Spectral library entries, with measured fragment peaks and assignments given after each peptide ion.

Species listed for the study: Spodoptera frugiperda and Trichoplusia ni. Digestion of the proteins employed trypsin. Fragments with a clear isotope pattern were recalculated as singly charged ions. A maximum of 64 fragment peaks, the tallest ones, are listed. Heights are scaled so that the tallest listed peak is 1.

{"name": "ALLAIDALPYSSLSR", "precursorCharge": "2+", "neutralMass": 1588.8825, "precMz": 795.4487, "mz": [157.133, 175.119, 178.240, 183.150, 185.129, 211.143, 253.191, 256.165, 262.152, 298.213, 300.154, 324.224, 336.849, 341.255, 348.154, 369.250, 371.193, 413.239, 437.312, 442.229, 445.359, 456.281, 462.261, 466.263, 482.338, 484.277, 549.301, 552.348, 555.315, 578.243, 597.361, 668.404, 792.395, 809.415, 922.505, 993.539, 1108.562, 1221.650, 1292.684, 1294.709, 1405.762], "rel": [0.10, 0.02, 0.01, 0.01, 0.23, 0.03, 0.05, 0.06, 0.01, 0.28, 0.06, 0.03, 0.01, 0.03, 0.01, 0.20, 0.06, 0.06, 0.01, 0.02, 0.01, 0.01, 0.01, 0.02, 0.01, 0.06, 0.01, 0.01, 0.09, 0.01, 0.01, 0.02, 0.06, 1.00, 0.23, 0.33, 0.78, 0.41, 0.30, 0.04, 0.04], "annotation": ["a2", "y1", "", "int(LP-CO)", "b2", "int(LP)", "", "", "y2", "b3", "int(AID)", "", "", "a4", "int(PYS)", "b4", "int(AIDA)", "int(LAID)", "", "", "", "", "y4", "", "b5", "", "y5", "", "", "", "b6", "b7", "y7-NH3", "y7", "y8", "y9", "y10", "y11", "y12", "", "y13"]}
How sure: very high, 99%

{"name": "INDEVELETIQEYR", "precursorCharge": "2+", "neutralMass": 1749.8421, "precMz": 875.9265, "mz": [126.217, 129.102, 132.913, 141.102, 144.084, 147.113, 169.098, 175.118, 187.073, 197.080, 199.109, 201.105, 228.134, 229.101, 230.077, 245.077, 270.144, 282.182, 294.180, 295.185, 298.139, 300.138, 338.182, 343.160, 348.156, 359.119, 365.184, 383.231, 384.235, 429.180, 458.188, 494.222, 528.249, 595.281, 609.257, 657.294, 666.271, 708.377, 728.347, 779.357, 809.421, 843.364, 907.395, 938.445, 939.468, 1023.423, 1051.532, 1052.549, 1093.478, 1094.503, 1180.587, 1183.141, 1204.492, 1222.513, 1223.554, 1253.584, 1279.656, 1321.580, 1365.665, 1451.672, 1523.724], "rel": [0.04, 0.08, 0.04, 0.05, 0.11, 0.06, 0.05, 0.05, 0.04, 0.04, 0.06, 0.10, 0.09, 0.24, 0.10, 0.07, 0.23, 0.05, 0.05, 0.06, 0.10, 0.26, 0.06, 0.07, 0.10, 0.10, 0.09, 0.06, 0.07, 0.86, 0.08, 0.08, 0.23, 0.10, 0.09, 0.23, 0.22, 0.07, 0.06, 0.07, 0.20, 0.09, 0.06, 0.38, 0.20, 0.06, 0.48, 0.10, 0.07, 0.07, 1.00, 0.05, 0.07, 0.15, 0.07, 0.18, 0.39, 0.09, 0.07, 0.07, 0.31], "annotation": ["", "", "", "", "", "", "", "y1", "", "", "", "", "b2", "", "", "", "", "", "", "", "", "", "y2", "b3", "", "int(NDE)", "", "", "", "", "int(NDEV)", "", "", "y4", "", "", "", "y5", "", "", "y6", "", "", "y7", "", "", "y8", "", "", "", "y9", "", "", "", "", "", "y10", "", "", "", "y12"]}
How sure: very high, 99%

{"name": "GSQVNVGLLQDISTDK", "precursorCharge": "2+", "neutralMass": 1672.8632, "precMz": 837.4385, "mz": [127.050, 129.066, 129.102, 147.113, 178.236, 186.124, 198.087, 200.139, 214.119, 216.097, 228.134, 242.149, 255.110, 262.140, 271.141, 273.119, 284.197, 309.156, 313.190, 325.150, 327.167, 342.178, 344.193, 354.178, 357.177, 363.190, 372.188, 384.225, 441.209, 450.219, 451.203, 452.178, 468.221, 469.206, 486.234, 527.281, 540.280, 550.264, 563.303, 567.293, 568.276, 585.301, 625.291, 626.360, 640.362, 660.299, 678.333, 788.383, 789.367, 806.390, 874.428, 919.474, 973.496, 1032.564, 1033.555, 1061.554, 1071.571, 1086.576, 1089.580, 1188.648, 1214.636, 1285.669, 1302.692, 1401.765], "rel": [0.03, 0.03, 0.01, 0.03, 0.02, 0.03, 0.03, 0.01, 0.07, 0.06, 0.01, 0.03, 0.13, 0.04, 0.02, 0.18, 0.01, 0.01, 0.01, 0.01, 0.03, 0.02, 0.03, 0.02, 0.07, 0.05, 0.08, 0.04, 0.03, 0.17, 0.01, 0.01, 0.01, 0.07, 0.04, 0.05, 0.03, 0.01, 0.13, 0.01, 0.06, 0.09, 0.01, 0.01, 0.01, 0.01, 0.14, 0.02, 0.05, 0.17, 0.03, 0.26, 0.03, 0.08, 0.03, 0.02, 0.05, 0.04, 1.00, 0.25, 0.03, 0.07, 0.46, 0.09], "annotation": ["b2-H2O", "", "y1-H2O", "y1", "", "int(VN-CO)", "int(SQ-H2O)", "int(QV-CO)", "int(VN)", "int(SQ)", "int(QV)", "int(LQ)", "b3-H2O", "y2", "int(NVG)", "b3", "int(GLL)", "", "", "", "", "int(QVN)", "a4", "b4-H2O", "int(LQD)", "y3", "b4", "int(NVGL)", "", "y4", "", "", "b5-H2O", "b5-NH3", "b5", "", "", "", "y5", "b6-H2O", "b6-NH3", "b6", "b7-NH3", "", "", "", "y6", "y7-H2O", "y7-NH3", "y7", "", "y8", "", "y9", "", "", "y10-H2O", "", "y10", "y11", "", "y12-NH3", "y12", "y13"]}
How sure: very high, 99%